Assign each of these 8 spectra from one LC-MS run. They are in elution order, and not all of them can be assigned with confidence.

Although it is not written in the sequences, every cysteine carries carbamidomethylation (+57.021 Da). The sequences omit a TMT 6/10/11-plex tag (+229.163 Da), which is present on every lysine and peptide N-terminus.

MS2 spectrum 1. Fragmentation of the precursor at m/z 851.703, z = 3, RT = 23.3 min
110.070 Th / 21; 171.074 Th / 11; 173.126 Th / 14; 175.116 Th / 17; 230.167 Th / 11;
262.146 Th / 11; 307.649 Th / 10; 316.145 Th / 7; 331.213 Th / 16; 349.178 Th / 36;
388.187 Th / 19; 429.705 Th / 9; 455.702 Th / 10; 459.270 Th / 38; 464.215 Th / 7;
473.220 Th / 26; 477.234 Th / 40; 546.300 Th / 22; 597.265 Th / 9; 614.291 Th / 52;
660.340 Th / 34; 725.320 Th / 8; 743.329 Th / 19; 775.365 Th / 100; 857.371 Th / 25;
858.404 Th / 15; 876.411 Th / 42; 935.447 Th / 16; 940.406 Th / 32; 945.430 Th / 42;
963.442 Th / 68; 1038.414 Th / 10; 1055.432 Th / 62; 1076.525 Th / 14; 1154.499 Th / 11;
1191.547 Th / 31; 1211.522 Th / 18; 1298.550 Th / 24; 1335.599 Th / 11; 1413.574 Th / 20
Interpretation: TQSNDTSLDSGVDM[Oxidation]NEHQSSR
Estimated confidence: high
Alternative assignments: none close
Molecular formula: C96[13C]4H162N31[15N]O44S | Intensity explained: 89% | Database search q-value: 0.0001 | Observed mass: 2552.087 Da | Order taken from the database: S10-G11, V12-M14
Peak annotations: {"imm H": 110.070, "y1": 175.116, "cleaved tag": 230.167, "y2": 262.146, "y5 2+": 307.649, "int. SLD": 316.145, "b1": 331.213, "y3": 349.178, "b2": 459.270, "y4": 477.234, "b3": 546.300, "y5-NH3": 597.265, "y5": 614.291, "b4": 660.340, "y6-H2O": 725.320, "y6": 743.329, "b5": 775.365, "y7": 857.371, "b6-H2O": 858.404, "b6": 876.411, "a7": 935.447, "y8-CH4SO": 940.406, "b7-H2O": 945.430, "b7": 963.442, "y9-CH4SO": 1055.432, "b8": 1076.525, "y10-CH4SO": 1154.499, "b9": 1191.547, "y11-CH4SO": 1211.522, "y12-CH4SO": 1298.550, "b11": 1335.599, "y13-CH4SO": 1413.574}

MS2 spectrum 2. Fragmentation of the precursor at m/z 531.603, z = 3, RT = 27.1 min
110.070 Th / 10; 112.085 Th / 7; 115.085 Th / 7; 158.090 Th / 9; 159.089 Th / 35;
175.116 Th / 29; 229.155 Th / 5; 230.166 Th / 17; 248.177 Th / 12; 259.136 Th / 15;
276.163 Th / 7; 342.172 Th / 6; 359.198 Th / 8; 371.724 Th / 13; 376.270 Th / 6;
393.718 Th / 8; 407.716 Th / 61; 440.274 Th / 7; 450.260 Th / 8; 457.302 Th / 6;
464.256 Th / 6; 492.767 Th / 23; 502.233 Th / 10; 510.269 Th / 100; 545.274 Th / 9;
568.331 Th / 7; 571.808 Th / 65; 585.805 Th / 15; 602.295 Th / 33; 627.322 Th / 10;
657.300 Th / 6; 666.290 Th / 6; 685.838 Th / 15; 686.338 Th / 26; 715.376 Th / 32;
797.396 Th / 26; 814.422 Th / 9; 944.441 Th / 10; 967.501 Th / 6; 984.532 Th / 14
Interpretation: ARQGGDLGWM[Oxidation]TR
Estimated confidence: high
Alternative assignments: none close
Molecular formula: C64[13C]4H110N21[15N]O20S | Intensity explained: 71% | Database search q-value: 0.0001 | Observed mass: 1591.787 Da | Order taken from the database: A1-R2, Q3-D6
Peak annotations: {"imm R-NH3": 112.085, "y1-NH3": 158.090, "imm W": 159.089, "y1": 175.116, "b2 2+": 229.155, "cleaved tag": 230.166, "y2-NH3": 259.136, "y2": 276.163, "y3-CH4SO": 359.198, "b6 2+": 407.716, "b2-NH3": 440.274, "b2": 457.302, "b7 2+": 464.256, "b8 2+": 492.767, "precursor-CH4SO 3+": 510.269, "y4-CH4SO": 545.274, "b3-NH3": 568.331, "b9 2+": 585.805, "y5-CH4SO": 602.295, "y5": 666.290, "y6-CH4SO": 715.376, "b6-NH3": 797.396, "b6": 814.422, "y9-CH4SO": 944.441, "b8-NH3": 967.501, "b8": 984.532}

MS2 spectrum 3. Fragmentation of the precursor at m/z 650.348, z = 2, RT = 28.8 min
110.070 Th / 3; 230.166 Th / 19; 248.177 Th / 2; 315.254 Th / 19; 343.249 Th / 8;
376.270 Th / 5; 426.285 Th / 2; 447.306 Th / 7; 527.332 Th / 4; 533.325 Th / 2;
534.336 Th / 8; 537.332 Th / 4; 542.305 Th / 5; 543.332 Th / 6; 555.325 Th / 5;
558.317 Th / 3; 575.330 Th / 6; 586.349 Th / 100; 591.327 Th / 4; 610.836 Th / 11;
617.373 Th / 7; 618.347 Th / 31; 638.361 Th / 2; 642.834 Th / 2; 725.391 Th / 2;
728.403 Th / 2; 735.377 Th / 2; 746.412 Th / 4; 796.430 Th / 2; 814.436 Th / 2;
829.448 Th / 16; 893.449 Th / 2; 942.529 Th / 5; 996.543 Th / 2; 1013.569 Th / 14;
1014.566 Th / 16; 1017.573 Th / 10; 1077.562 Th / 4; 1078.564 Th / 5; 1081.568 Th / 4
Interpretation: IM[Oxidation]EM[Oxidation]SAK
Estimated confidence: fairly high
Alternative assignments: none close
Molecular formula: C49[13C]8H100N10[15N]2O17S2 | Intensity explained: 15% | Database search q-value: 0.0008 | Observed mass: 1298.681 Da | Order taken from the database: M2-M4
Peak annotations: {"a1": 315.254, "b1": 343.249, "y1": 376.270, "y2": 447.306, "y3": 534.336, "a3": 591.327}

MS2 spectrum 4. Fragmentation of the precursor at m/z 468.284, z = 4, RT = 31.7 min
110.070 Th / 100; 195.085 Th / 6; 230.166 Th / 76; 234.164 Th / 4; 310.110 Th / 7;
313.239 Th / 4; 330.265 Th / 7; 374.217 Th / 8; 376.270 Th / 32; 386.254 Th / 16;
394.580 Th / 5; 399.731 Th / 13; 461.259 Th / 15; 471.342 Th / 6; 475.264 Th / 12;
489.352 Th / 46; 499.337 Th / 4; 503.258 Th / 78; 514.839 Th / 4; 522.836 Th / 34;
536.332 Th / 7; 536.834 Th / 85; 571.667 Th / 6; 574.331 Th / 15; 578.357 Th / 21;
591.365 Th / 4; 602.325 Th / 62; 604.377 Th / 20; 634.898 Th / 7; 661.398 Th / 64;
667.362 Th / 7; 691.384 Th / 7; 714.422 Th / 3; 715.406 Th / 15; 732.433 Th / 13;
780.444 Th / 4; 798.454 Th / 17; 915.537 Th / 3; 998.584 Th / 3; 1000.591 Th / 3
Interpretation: SGEVIKHGDLK
Estimated confidence: high
Alternative assignments: none close
Molecular formula: C75[13C]12H147N18[15N]3O23 | Intensity explained: 86% | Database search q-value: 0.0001 | Observed mass: 1869.107 Da | Order taken from the database: S1-G2
Peak annotations: {"imm H": 110.070, "int. HG": 195.085, "cleaved tag": 230.166, "int. HGD": 310.110, "b2": 374.217, "y1": 376.270, "y5 2+": 399.731, "b9 3+": 461.259, "y2-H2O": 471.342, "a3": 475.264, "y2": 489.352, "b3": 503.258, "b6 2+": 536.834, "a4": 574.331, "y6 2+": 578.357, "b4": 602.325, "y3": 604.377, "y7 2+": 634.898, "y4": 661.398, "int. KHGD": 667.362, "b9 2+": 691.384, "b5": 715.406, "y5-H2O": 780.444, "y5": 798.454}

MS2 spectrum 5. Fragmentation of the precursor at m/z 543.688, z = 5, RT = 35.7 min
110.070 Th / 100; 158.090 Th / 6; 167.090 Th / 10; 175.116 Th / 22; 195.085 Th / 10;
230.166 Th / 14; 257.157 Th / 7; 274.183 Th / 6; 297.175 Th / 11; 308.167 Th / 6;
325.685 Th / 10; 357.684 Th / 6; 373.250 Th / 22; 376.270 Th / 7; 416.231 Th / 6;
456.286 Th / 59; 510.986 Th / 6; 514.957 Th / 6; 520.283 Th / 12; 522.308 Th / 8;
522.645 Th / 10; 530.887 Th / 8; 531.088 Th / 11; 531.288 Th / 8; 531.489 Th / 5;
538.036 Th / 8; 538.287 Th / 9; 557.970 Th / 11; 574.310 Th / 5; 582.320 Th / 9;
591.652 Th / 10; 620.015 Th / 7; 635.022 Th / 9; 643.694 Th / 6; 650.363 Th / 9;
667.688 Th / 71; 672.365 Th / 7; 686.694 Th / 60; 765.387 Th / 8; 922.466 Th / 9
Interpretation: ASWTRPEKQETLDGHM[Oxidation]VVR
Estimated confidence: high
Alternative assignments: none close
Molecular formula: C112[13C]8H194N32[15N]2O35S | Intensity explained: 82% | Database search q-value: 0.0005 | Observed mass: 2713.404 Da | Order taken from the database: A1-W3, T4-R5, P6-Q9, L12-D13
Peak annotations: {"imm H": 110.070, "y1-NH3": 158.090, "int. GH-CO": 167.090, "y1": 175.116, "int. GH": 195.085, "cleaved tag": 230.166, "y2-NH3": 257.157, "y2": 274.183, "y6-CH4SO 2+": 325.685, "y6 2+": 357.684, "y3": 373.250, "b5 2+": 416.231, "y4-CH4SO": 456.286, "b9 3+": 514.957, "y4": 520.283, "precursor-CH4SO 5+": 530.887, "precursor-CH4SO 5+ M+1": 531.088, "precursor-CH4SO 5+ M+2": 531.288, "precursor-CH4SO 5+ M+3": 531.489, "b10 3+": 557.970, "b3": 574.310, "b11 3+": 591.652, "y6-CH4SO": 650.363, "b13 3+": 667.688, "b14 3+": 686.694, "y7-CH4SO": 765.387}

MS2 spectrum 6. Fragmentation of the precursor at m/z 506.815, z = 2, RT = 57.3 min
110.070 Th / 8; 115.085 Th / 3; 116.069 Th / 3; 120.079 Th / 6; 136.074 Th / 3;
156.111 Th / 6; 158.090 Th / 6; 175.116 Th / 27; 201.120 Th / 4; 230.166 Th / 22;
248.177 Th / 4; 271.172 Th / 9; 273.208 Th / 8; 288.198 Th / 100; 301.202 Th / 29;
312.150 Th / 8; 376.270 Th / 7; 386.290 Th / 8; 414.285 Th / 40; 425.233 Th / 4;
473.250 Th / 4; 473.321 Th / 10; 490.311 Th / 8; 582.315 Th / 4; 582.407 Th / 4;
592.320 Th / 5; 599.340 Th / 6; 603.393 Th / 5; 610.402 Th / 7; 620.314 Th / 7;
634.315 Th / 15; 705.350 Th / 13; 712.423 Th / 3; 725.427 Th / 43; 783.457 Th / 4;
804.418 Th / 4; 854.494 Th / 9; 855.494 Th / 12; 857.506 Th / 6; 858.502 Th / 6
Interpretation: ALPVDLR
Estimated confidence: medium
Alternative assignments: AIPVDLR [very low]
Observed mass: 1011.615 Da
Peak annotations under the best match: {"y1-NH3": 158.090, "y1": 175.116, "cleaved tag": 230.166, "y2-NH3": 271.172, "a1": 273.208, "y2": 288.198, "b1": 301.202, "int. PVD": 312.150, "a2": 386.290, "b2": 414.285, "int. LPVD": 425.233, "y5-NH3": 582.315, "a4": 582.407, "y5": 599.340, "b4": 610.402, "y6": 712.423, "b5": 725.427}

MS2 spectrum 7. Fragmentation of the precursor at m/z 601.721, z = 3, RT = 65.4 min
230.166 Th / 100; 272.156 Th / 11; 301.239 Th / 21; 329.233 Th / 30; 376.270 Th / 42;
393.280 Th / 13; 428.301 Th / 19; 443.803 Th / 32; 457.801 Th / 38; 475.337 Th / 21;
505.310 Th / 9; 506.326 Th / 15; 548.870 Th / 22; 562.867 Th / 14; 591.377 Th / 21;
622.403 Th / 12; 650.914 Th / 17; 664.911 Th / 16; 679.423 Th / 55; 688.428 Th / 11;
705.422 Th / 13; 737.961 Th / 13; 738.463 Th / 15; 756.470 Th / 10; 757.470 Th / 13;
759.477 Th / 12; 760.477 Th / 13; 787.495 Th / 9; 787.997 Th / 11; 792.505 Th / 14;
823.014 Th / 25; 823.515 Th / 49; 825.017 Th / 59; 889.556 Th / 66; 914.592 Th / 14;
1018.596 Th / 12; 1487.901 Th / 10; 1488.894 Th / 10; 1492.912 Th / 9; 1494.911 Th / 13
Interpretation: VVKEPLGFVK
Estimated confidence: high
Alternative assignments: none close
Molecular formula: C78[13C]12H150N15[15N]3O19 | Intensity explained: 62% | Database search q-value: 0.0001 | Observed mass: 1802.141 Da | Order taken from the database: none
Peak annotations: {"cleaved tag": 230.166, "a1": 301.239, "b1": 329.233, "y1": 376.270, "b3 2+": 393.280, "b2": 428.301, "b4 2+": 457.801, "y2": 475.337, "b5 2+": 506.326, "b6 2+": 562.867, "b7 2+": 591.377, "y3": 622.403, "b8 2+": 664.911, "y4": 679.423, "y8 2+": 688.428, "y9 2+": 737.961, "y9 2+ M+1": 738.463, "y5": 792.505, "y6": 889.556, "b4": 914.592, "y7": 1018.596}

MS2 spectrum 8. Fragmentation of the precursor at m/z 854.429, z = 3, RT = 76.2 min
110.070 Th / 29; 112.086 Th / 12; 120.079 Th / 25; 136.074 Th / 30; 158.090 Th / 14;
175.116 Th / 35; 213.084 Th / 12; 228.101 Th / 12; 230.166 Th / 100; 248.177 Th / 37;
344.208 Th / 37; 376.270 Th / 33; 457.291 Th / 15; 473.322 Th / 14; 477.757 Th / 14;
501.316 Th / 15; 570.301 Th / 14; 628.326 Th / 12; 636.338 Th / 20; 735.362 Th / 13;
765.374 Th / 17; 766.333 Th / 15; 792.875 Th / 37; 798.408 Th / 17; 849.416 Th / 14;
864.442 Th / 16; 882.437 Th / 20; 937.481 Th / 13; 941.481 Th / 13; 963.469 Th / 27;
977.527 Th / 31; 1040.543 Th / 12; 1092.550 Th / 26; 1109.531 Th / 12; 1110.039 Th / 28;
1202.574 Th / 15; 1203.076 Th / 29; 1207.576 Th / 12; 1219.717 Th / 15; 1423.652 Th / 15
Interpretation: NPELDRIASEDDLVEIQGYR
Estimated confidence: high
Alternative assignments: none close
Molecular formula: C107[13C]4H178N29[15N]O39 | Intensity explained: 65% | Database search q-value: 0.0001 | Observed mass: 2560.265 Da | Order taken from the database: P2-E3, L4-D5, I7-A8, S9-E10, I16-Y19
Peak annotations: {"imm R-NH3": 112.086, "imm Y": 136.074, "y1-NH3": 158.090, "y1": 175.116, "cleaved tag": 230.166, "b1": 344.208, "b6 2+": 477.757, "b3": 570.301, "y5": 636.338, "b11 2+": 735.362, "y6": 765.374, "b12 2+": 792.875, "b5": 798.408, "b13 2+": 849.416, "y7": 864.442, "y15 2+": 882.437, "b6-NH3": 937.481, "b15 2+": 963.469, "y8": 977.527, "y9": 1092.550, "y19 2+": 1109.531, "y19 2+ M+1": 1110.039, "y10": 1207.576, "y12": 1423.652}

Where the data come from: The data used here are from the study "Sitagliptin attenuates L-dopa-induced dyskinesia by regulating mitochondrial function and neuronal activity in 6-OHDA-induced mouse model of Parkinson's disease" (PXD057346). The sample derives from Mus musculus. Striatal proteins digested on S-Trap with trypsin/LysC, TMT 11-plex labelled, pooled, high-pH reversed-phase fractionated into 24 fractions; nanoLC on C18 with Orbitrap Exploris 240 plus FAIMS Pro (CV -45/-60), HCD MS/MS. Experimental condition: run type: fraction series; material: striatum; mixed conditions: vehicle + L-dopa and sitagliptin + L-dopa; fraction: fraction 01. The peptides result from digestion with trypsin. The peptide ions were fragmented by HCD; the mass spectrometer was Orbitrap Exploris 240.